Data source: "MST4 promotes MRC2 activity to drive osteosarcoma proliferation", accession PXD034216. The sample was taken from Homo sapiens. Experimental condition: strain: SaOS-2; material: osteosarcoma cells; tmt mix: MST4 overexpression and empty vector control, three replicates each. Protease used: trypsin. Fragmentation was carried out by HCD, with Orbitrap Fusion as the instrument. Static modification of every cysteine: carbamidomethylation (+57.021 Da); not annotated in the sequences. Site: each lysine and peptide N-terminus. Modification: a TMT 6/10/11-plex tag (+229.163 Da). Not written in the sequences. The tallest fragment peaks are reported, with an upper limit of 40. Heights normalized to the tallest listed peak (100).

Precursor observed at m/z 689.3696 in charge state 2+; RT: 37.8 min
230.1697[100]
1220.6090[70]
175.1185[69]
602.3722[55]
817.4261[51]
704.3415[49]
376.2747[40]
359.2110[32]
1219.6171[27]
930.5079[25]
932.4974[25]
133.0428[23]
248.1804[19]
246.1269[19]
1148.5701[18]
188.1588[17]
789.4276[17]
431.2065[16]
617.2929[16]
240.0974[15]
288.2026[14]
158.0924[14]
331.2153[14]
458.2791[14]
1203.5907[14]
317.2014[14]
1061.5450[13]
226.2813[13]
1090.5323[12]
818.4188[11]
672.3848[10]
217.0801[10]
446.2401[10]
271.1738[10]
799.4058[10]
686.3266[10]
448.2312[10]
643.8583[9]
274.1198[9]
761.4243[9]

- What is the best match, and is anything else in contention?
  SEGNSLICLR
Estimated confidence: confident, 99%

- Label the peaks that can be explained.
  133.04: immonium C(cam)
158.09: y(1)-NH3
175.12: y(1)
230.17: cleaved tag
271.17: y(2)-NH3
288.20: y(2)
317.20: b(1)
431.21: y(3)-NH3
446.24: b(2)
448.23: y(3)
686.33: b(5)-H2O
704.34: b(5)
761.42: y(6)
789.43: a(6)
799.41: b(6)-H2O
817.43: b(6)
930.51: b(7)
932.50: y(8)
1061.55: y(9)
1090.53: b(8)

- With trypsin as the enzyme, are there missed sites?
  No, none.